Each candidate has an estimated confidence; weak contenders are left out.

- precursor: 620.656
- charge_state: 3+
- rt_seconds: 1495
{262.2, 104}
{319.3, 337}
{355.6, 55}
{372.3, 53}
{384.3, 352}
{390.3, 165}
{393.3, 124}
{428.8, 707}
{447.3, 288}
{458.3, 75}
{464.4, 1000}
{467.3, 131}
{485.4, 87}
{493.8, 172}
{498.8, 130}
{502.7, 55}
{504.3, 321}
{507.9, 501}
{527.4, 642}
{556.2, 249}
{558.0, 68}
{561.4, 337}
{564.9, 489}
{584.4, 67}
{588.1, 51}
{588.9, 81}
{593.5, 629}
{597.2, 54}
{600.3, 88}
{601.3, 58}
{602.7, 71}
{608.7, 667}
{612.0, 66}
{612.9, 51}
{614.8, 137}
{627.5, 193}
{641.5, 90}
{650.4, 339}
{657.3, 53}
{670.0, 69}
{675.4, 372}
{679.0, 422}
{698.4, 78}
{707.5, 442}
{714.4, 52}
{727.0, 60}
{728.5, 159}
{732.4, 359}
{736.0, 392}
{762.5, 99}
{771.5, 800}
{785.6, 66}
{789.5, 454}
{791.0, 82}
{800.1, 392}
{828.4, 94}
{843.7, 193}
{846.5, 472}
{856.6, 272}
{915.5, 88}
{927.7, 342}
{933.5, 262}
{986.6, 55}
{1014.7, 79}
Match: [+229.1629]-AALAATGAASGGGGGGGGAGSR - firm, 99%
Share of listed intensity explained: 72%
Bonds covered: 17 of 21
Protein: Coiled-coil domain-containing protein 85C (CCDC85C, A6NKD9)
Residues: 156-177
Species: Homo sapiens
Neutral mass: 1858.946 Da
Residues the ladder does not order: A1-L3
Annotated peaks:
y_2 262.2
y_3 319.3
y_4 390.3
y_5 447.3
y_6 504.3
y_7 561.4
y_9 675.4
y_10 732.4
y_11 789.5
y_12 846.5
y_13 933.5
y_13²⁺ 467.3
y_14²⁺ 502.7
b_3 485.4
b_5 627.5
b_6 728.5
b_7 785.6
b_8 856.6
b_9 927.7
b_10 1014.7
b_12²⁺ 564.9
b_13²⁺ 593.5
b_15²⁺ 650.4
b_16²⁺ 679.0
b_17²⁺ 707.5
b_18²⁺ 736.0
b_19²⁺ 771.5
b_20²⁺ 800.1
b_21²⁺ 843.7
y_8-H2O 600.3
y_9-H2O 657.3
y_10-H2O 714.4
y_12-H2O 828.4
y_13-H2O 915.5
y_13-H2O²⁺ 458.3
y_14-H2O²⁺ 493.8
y_16-H2O²⁺ 558.0
b_11-H2O²⁺ 527.4
b_13-H2O²⁺ 584.4
b_15-H2O²⁺ 641.5
b_16-H2O²⁺ 670.0
b_17-H2O²⁺ 698.4
b_18-H2O²⁺ 727.0
b_19-H2O²⁺ 762.5
b_20-H2O²⁺ 791.0
precursor-H2O³⁺ 614.8

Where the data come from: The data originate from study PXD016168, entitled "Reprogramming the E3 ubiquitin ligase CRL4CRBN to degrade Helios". The sample was sourced from Homo sapiens. The sample: run type: fraction series; strain: Jurkat; material: cells; health: T-cell acute lymphoblastic leukemia cell line; time: 4 hours; tmt channels: vehicle (DMSO) x3, ALV1 1 µM, ALV2 1 µM; fraction: 21. The proteins underwent trypsin digestion. The spectra come from Orbitrap Fusion Lumos, and fragmentation was by CID. Fragments were measured at unit resolution, so match them within 0.5 m/z.